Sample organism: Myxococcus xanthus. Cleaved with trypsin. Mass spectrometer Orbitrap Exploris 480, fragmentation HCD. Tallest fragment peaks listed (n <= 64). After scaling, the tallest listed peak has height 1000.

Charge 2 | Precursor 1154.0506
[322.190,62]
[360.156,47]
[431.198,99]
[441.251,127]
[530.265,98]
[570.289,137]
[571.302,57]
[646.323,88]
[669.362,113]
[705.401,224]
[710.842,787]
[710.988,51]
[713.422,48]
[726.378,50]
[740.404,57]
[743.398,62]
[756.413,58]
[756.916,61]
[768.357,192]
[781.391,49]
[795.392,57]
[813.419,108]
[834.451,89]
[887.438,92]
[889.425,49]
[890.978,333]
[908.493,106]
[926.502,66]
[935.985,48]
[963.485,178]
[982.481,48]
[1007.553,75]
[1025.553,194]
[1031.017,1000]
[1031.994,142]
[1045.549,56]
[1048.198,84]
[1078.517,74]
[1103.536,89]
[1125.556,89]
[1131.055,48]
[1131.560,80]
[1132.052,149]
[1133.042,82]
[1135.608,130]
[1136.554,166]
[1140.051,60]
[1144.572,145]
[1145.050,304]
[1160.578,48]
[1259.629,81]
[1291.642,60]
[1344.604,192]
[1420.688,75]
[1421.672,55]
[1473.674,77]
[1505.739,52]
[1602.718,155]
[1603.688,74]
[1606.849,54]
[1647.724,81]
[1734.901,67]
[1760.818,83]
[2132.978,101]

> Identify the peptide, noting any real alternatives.
1) MDIAVIEDEGRDEEGNLVFR, high, 99%

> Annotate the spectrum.
* 322.190 = y2
* 705.401 = y6
* 834.451 = y7
* 963.485 = y8
* 1078.517 = y9
* 1291.642 = y11
* 646.323 = y11(2+)
* 1420.688 = y12
* 710.842 = y12(2+)
* 768.357 = y13(2+)
* 889.425 = y15(2+)
* 1031.017 = y18(2+)
* 360.156 = b3
* 431.198 = b4
* 530.265 = b5
* 1344.604 = b12
* 1473.674 = b13
* 1602.718 = b14
* 2132.978 = b19
* 1647.724 = y14-NH3
* 1760.818 = y15-NH3
* 1145.050 = parent-H2O(2+)

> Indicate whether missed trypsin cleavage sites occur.
1 (after R11).

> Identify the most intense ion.
The signal at m/z 1031.017 corresponds to y18(2+), namely the last 18 residues (IAVIEDEGRDEEGNLVFR), charge 2+.

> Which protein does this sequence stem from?
Dehydratase (BHS09_23085, A0A4Y6AQQ4), residues 116 to 135.